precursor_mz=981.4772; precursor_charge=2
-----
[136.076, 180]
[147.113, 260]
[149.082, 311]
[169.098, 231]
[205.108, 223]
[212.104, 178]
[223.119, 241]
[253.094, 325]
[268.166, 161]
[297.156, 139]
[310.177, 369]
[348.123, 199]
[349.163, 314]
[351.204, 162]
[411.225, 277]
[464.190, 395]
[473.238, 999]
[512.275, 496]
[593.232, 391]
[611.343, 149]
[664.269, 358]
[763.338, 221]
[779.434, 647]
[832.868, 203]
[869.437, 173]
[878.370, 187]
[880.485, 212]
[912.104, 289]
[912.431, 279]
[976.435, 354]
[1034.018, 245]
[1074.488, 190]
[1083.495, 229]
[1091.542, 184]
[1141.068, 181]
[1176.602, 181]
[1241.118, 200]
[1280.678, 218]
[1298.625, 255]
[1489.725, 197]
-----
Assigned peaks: 147.113 -> y1; 348.123 -> b3; 473.238 -> y4; 1489.725 -> b13
Suggested sequence: TDMLSLQNEESKIPNDK
Confidence: very low, 30%
Next best: TDMLSIQNEESKIPNDK, very low, 30%
Neutral mass: 1960.940 Da

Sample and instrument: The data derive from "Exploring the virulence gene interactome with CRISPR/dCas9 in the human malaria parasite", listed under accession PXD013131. The sample under study is from Plasmodium falciparum 3D7. Conditions of this sample: strain: 3D7. Digested with trypsin. Instrument: Q Exactive HF-X (fragmentation by HCD).